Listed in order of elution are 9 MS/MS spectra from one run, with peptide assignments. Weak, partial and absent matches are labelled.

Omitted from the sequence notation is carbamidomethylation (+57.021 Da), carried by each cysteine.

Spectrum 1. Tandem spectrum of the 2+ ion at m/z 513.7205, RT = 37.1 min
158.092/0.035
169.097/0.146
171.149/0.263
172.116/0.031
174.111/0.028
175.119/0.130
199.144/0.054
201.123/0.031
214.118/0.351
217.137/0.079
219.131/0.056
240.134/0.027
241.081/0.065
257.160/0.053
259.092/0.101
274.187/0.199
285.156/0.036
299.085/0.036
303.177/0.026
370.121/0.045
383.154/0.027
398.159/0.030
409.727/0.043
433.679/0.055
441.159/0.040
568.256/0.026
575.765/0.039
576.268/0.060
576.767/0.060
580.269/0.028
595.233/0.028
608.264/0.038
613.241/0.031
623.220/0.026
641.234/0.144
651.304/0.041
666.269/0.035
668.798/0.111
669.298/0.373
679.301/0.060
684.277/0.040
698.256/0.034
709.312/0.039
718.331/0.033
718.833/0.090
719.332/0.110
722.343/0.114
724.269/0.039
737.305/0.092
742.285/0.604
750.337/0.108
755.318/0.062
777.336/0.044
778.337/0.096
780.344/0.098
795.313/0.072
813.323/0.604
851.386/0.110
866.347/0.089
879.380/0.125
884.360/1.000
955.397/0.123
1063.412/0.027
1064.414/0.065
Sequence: AAAATEAAAEE plus a sodium ion in place of a proton (+21.982 Da), site not determined (confidence 0.90)
Peak identities: 214.118 is b3 | 257.160 is a4 | 259.092 is y2-18 | 285.156 is b4 | 580.269 is a7 | 608.264 is b7 | 641.234 is y6 | 651.304 is a8 | 679.301 is b8 | 722.343 is a9 | 724.269 is y7-18 | 742.285 is y7 | 750.337 is b9 | 795.313 is y8-18 | 813.323 is y8 | 851.386 is a10 | 866.347 is y9-18 | 879.380 is b10 | 884.360 is y9 | 955.397 is y10

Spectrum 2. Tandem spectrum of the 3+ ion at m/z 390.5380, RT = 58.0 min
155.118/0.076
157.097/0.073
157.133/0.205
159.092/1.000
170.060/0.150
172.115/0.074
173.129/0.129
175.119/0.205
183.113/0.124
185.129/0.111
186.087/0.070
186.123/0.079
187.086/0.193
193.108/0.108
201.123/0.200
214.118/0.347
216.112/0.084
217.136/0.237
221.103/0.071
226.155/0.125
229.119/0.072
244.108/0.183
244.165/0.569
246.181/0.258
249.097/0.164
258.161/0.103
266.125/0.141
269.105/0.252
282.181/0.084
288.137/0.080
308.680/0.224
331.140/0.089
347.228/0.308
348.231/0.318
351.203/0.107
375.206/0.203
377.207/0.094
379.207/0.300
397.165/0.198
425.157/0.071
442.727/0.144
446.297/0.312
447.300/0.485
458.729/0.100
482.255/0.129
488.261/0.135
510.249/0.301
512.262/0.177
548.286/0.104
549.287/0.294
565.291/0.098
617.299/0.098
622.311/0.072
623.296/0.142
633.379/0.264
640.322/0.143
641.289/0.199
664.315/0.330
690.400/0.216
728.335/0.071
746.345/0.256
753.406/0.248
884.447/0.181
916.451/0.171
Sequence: AGGVMLQHMPK isolated at M+1 (confidence 0.99)
Peak identities: 186.087 is b3 | 226.155 is y2-18 | 244.165 is y2 | 375.206 is y3 | 377.207 is y6^2+ | 442.727 is y7^2+ | 512.262 is y4 | 549.287 is y10^2+ | 623.296 is y5-17 | 640.322 is y5 | 753.406 is y6 | 884.447 is y7

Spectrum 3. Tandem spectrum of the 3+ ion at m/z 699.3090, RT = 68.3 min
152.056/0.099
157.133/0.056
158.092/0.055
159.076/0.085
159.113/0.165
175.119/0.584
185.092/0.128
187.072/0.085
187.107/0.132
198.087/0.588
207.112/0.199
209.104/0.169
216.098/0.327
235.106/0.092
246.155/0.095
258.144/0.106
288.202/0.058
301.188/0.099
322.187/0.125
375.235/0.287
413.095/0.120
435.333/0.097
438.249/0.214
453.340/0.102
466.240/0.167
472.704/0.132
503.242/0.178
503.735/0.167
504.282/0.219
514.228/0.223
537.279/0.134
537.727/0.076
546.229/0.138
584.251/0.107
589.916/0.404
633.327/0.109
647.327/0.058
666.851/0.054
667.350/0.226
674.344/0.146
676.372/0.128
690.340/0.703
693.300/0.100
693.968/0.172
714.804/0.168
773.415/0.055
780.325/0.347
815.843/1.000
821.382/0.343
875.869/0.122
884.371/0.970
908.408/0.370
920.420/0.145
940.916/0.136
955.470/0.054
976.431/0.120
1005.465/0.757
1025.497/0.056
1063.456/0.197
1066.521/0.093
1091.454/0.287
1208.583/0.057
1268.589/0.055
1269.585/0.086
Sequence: GSALHAMNGTEPSMGEESIR + a sodium ion in place of a proton (+21.982 Da) (site open) (confidence 0.90)
Peak identities: 158.092 is y1-17 | 159.076 is internal SA | 175.119 is y1 | 185.092 is internal PS | 187.072 is internal GE | 198.087 is b3-18 | 209.104 is internal HA | 216.098 is b3 | 288.202 is y2 | 322.187 is internal ALH | 375.235 is y3 | 438.249 is a5 | 466.240 is b5 | 503.242 is y9^2+ | 504.282 is y4 | 537.279 is b6 | 546.229 is b11^2+ | 690.340 is y6 | 693.300 is precursor-18^3+ | 714.804 is y13^2+ | 780.325 is y14^2+ | 815.843 is y15^2+ | 821.382 is y7 | 884.371 is y16^2+ | 908.408 is y8 | 940.916 is y17^2+ | 976.431 is y18^2+ | 1005.465 is y9 | 1063.456 is a11 | 1091.454 is b11

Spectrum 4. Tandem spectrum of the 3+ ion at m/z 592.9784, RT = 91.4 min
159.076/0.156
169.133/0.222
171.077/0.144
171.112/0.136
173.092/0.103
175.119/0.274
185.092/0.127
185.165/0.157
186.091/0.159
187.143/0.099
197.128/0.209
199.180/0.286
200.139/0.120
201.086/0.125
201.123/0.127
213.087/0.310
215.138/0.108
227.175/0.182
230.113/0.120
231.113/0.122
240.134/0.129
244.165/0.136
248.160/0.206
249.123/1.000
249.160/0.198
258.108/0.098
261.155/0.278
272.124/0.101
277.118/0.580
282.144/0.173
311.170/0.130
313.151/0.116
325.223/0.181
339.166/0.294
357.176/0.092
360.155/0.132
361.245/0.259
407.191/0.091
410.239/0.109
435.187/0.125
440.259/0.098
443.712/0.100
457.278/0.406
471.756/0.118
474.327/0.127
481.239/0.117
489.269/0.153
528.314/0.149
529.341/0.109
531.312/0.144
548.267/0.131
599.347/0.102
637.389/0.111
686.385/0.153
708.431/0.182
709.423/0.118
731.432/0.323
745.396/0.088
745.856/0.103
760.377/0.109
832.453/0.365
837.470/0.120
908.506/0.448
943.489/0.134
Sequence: AASTSVIPDFTSAAPVKN isolated at M+1 (confidence 0.90)
Peak identities: 230.113 is b3 | 261.155 is y2 | 313.151 is b4-18 | 457.278 is y4 | 528.314 is y5 | 599.347 is y6 | 686.385 is y7

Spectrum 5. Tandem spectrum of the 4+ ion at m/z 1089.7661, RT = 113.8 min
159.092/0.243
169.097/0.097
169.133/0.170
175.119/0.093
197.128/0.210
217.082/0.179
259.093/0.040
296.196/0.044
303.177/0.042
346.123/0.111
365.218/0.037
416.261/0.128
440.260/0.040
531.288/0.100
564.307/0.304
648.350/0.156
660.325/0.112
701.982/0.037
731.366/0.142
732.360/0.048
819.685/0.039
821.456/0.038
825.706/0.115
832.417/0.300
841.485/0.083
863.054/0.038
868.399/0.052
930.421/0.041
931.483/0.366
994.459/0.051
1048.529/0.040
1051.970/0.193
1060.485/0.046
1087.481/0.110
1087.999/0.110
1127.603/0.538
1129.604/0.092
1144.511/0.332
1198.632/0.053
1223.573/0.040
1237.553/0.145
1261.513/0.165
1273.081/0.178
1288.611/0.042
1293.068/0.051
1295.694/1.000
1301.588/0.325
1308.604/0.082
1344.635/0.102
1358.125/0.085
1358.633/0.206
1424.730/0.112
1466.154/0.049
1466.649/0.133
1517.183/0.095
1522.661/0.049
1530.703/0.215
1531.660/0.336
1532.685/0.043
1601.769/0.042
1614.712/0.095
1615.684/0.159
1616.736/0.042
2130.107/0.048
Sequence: NPDQEDRYQDLRSELQDANWAGISEEPAPVVTAEDIQR isolated at M+1 (confidence 0.99)
Peak identities: 159.092 is immonium W | 169.097 is internal PA | 169.133 is internal PV-28 | 175.119 is y1 | 197.128 is internal PV | 217.082 is internal SE | 259.093 is internal EE | 296.196 is internal PVV | 303.177 is y2 | 346.123 is internal SEE | 365.218 is internal PAPV | 416.261 is y3 | 531.288 is y4 | 564.307 is y10^2+ | 648.350 is y12^2+ | 660.325 is y5 | 731.366 is y6 | 832.417 is y7 | 930.421 is b15^2+ | 931.483 is y8 | 994.459 is b16^2+ | 1051.970 is b17^2+ | 1087.481 is b18^2+ | 1127.603 is y10 | 1144.511 is b19^2+ | 1198.632 is y11 | 1237.553 is b20^2+ | 1261.513 is b10 | 1273.081 is b21^2+ | 1293.068 is b22-17^2+ | 1295.694 is y12 | 1301.588 is b22^2+ | 1358.125 is b23^2+ | 1358.633 is b23^2+ M+1 | 1424.730 is y13 | 1466.154 is b25^2+ | 1466.649 is b25^2+ M+1 | 1530.703 is b12 | 1614.712 is b28^2+

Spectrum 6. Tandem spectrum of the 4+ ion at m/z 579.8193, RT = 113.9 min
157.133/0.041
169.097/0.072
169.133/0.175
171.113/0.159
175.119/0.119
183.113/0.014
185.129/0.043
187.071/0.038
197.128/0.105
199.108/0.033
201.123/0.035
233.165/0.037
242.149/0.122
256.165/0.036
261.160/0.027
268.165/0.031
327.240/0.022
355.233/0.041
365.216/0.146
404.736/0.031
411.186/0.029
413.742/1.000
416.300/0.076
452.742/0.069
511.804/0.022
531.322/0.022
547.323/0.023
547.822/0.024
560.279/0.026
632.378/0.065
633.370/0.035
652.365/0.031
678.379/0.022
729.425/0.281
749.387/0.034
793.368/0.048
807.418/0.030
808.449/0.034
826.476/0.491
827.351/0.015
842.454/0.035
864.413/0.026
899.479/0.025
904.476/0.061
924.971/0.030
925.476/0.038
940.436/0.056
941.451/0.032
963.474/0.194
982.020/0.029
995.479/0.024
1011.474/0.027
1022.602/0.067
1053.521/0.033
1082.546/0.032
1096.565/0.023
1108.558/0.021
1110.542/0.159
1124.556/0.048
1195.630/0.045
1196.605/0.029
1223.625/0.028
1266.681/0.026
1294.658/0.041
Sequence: VAALLSGDVDFIAPVPPTDLKR plus a sodium ion in place of a proton (+21.982 Da), site not determined (confidence 0.90)
Peak identities: 157.133 is internal AL-28 | 169.097 is internal AP | 169.133 is internal PV-28 | 171.113 is b2 | 175.119 is y1 | 183.113 is internal LS-18 | 185.129 is internal AL | 197.128 is internal PV | 199.108 is internal PT | 201.123 is internal LS | 233.165 is internal FI-28 | 242.149 is b3 | 256.165 is internal AAL | 261.160 is internal FI | 268.165 is internal APV | 327.240 is a4 | 355.233 is b4 | 365.216 is y6^2+ | 404.736 is y7-18^2+ | 411.186 is internal PPTD | 413.742 is y7^2+ | 416.300 is y3 | 511.804 is y9^2+ | 531.322 is y4 | 547.323 is y10^2+ | 547.822 is y10^2+ M+1 | 632.378 is y5 | 652.365 is internal PPTDLK | 729.425 is y6 | 808.449 is b9-18 | 826.476 is b9 | 924.971 is y17^2+ | 925.476 is y17^2+ M+1 | 963.474 is b10 | 1022.602 is y9 | 1082.546 is a11 | 1110.542 is b11 | 1195.630 is a12 | 1223.625 is b12 | 1294.658 is b13

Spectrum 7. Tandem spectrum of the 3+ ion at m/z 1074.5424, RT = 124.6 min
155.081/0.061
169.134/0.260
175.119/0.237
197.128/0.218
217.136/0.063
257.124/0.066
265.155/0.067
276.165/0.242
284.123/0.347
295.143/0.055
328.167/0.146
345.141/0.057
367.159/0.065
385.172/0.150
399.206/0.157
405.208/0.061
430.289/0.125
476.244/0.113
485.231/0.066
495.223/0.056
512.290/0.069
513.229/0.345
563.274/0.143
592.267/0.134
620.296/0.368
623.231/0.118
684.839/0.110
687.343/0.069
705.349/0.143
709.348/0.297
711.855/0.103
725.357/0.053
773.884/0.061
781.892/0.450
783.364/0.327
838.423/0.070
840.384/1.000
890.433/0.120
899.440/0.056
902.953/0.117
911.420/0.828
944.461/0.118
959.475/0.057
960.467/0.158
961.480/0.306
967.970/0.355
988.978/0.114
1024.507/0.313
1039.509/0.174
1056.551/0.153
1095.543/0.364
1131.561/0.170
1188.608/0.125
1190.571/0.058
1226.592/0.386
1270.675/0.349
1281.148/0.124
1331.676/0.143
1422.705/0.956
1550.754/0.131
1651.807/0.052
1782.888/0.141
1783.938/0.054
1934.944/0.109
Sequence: ASGFTGAIGQALPVP[+15.9949]GETGAPVMALAGYGSAETR isolated at M+1 (confidence 0.60); ASGFTGAIGQALP[+15.9949]VPGETGAPVMALAGYGSAETR isolated at M+1 (confidence 0.40)
Peak identities (first sequence): 169.134 is internal PV-28 | 175.119 is y1 | 197.128 is internal PV | 257.124 is internal GQA | 276.165 is y2 | 328.167 is internal PVM | 345.141 is internal GETG | 399.206 is internal APVM | 405.208 is y3 | 476.244 is y4 | 512.290 is internal PVMAL | 563.274 is y5 | 592.267 is b7 | 620.296 is y6 | 687.343 is b8-18 | 705.349 is b8 | 711.855 is y14^2+ | 783.364 is y7 | 840.384 is y8 | 890.433 is b10 | 911.420 is y9 | 944.461 is b11-17 | 961.480 is b11 | 1024.507 is y10 | 1056.551 is b12-18 | 1095.543 is y11 | 1226.592 is y12 | 1270.675 is b14 | 1422.705 is y14 | 1550.754 is y16 | 1651.807 is y17

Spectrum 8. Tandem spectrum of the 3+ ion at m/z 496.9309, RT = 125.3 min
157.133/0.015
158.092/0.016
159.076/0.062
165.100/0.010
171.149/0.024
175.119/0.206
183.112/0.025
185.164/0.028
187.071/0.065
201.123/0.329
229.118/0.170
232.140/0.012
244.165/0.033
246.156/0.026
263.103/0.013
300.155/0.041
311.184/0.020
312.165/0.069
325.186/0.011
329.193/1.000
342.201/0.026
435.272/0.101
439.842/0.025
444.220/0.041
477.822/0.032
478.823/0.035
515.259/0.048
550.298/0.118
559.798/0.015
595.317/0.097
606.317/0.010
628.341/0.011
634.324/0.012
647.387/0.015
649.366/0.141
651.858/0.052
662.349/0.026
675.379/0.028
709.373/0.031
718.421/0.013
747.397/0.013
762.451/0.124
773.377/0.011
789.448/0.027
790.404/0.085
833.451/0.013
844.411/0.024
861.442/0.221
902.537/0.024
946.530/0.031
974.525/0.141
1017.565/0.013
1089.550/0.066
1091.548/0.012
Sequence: unknown

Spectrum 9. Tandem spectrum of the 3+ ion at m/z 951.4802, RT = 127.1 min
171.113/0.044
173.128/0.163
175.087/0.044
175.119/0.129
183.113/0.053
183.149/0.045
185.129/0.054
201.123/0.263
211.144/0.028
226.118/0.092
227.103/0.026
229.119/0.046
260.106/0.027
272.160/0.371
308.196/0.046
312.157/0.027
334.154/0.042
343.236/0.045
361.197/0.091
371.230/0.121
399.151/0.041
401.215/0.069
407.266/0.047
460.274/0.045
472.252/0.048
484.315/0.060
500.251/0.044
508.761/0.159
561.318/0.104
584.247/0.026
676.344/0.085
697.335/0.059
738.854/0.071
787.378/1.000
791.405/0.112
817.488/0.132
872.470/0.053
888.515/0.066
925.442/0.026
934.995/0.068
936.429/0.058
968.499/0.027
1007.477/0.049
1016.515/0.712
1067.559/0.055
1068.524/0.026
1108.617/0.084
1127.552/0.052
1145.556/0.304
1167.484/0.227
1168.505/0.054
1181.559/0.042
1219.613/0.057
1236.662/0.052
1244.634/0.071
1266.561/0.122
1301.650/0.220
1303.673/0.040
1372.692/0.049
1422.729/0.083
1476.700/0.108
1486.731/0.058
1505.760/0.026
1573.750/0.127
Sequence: SLAVLD[-18.0106]GAVCVLDANAGVEPQTETVWR (confidence 0.85)
Peak identities: 171.113 is internal AV | 173.128 is a2 | 175.119 is y1 | 183.113 is b2-18 | 185.129 is internal LA | 201.123 is b2 | 226.118 is internal PQ | 227.103 is internal EP | 229.119 is internal LD | 260.106 is internal VC | 272.160 is b3 | 343.236 is a4 | 361.197 is y2 | 371.230 is b4 | 460.274 is y3 | 484.315 is b5 | 500.251 is y8-17^2+ | 508.761 is y8^2+ | 561.318 is y4 | 791.405 is y6 | 968.499 is b10 | 1016.515 is y8 | 1067.559 is b11 | 1127.552 is y9-18 | 1145.556 is y9 | 1244.634 is y10 | 1301.650 is y11 | 1372.692 is y12 | 1486.731 is y13

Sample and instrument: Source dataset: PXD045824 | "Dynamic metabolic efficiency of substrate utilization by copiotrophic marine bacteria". Species in the dataset: Alteromonas macleodii and Ruegeria pomeroyi DSS-3. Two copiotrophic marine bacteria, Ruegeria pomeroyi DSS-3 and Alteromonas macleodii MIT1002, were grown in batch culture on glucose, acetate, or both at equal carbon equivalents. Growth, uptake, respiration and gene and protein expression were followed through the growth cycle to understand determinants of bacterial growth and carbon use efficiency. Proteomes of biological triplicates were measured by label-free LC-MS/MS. Sample details: strain: DSS-3; material: cells; medium: acetate. The proteins had been digested by trypsin. Mass spectrometer: Orbitrap Fusion.